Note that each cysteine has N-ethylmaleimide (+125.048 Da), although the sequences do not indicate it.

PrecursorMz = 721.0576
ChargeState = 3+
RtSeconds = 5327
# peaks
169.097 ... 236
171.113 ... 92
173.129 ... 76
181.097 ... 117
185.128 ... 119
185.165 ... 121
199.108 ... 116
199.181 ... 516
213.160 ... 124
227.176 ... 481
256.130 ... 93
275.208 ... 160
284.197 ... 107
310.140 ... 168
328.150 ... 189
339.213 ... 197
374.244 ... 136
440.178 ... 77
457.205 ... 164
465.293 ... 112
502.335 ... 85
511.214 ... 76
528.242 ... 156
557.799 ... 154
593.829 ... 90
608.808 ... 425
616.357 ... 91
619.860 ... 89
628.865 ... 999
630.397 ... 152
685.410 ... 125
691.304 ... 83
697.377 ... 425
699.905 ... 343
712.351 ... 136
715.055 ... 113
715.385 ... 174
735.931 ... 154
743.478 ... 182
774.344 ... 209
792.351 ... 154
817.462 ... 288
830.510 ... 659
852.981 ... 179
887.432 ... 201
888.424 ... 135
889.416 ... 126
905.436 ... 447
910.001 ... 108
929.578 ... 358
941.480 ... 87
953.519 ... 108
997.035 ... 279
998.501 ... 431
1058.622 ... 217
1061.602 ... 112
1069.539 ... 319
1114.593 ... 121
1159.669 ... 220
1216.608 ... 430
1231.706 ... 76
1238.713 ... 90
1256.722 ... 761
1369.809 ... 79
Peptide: APSSNAYTLPTEVSLQQVKK
Chance of being right: 0.98
Other contenders: none
PTMs: none; Elemental formula: C95H157N25O32; Mass error: +3.8 ppm; Backbone bonds with an ion: 17 of 19; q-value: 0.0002; Protein match: Peptide-N(4)-(N-acetyl-beta-glucosaminyl)asparagine amidase (Pngl, Q7KRR5); Position in protein: 87-106; Protein's organism: Drosophila melanogaster
Peak annotations: {"y2": 275.21, "y4": 502.34, "y5": 630.40, "y6": 743.48, "y7": 830.51, "y8": 929.58, "y8^2": 465.29, "y9": 1058.62, "y10": 1159.67, "y11": 1256.72, "y11^2": 628.87, "y12": 1369.81, "y12^2": 685.41, "y13^2": 735.93, "y14^2": 817.46, "y15^2": 852.98, "y16^2": 910.00, "y17^2": 953.52, "y18^2": 997.04, "y19^3": 697.38, "b2": 169.10, "b3": 256.13, "b5": 457.21, "b6": 528.24, "b7": 691.30, "b8": 792.35, "b9": 905.44, "y11-18": 1238.71, "y11-18^2": 619.86, "b5-17": 440.18, "b6-17": 511.21, "b8-18": 774.34, "b9-18": 887.43, "p-18^3": 715.06, "p-17^3": 715.39, "int. PT-28": 171.11, "int. PT-18": 181.10, "int. PT": 199.11, "int. PTE-18": 310.14, "int. PTE": 328.15}

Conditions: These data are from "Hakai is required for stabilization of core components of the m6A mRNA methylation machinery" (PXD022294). Sample from Drosophila melanogaster. Conditions of this sample: strain: S2R+; material: cells; silac mix: Hakai knockdown (heavy) vs lacZ control knockdown (light), forward. Digest: trypsin. Instrument used: Q Exactive Plus. Fragmentation used: HCD.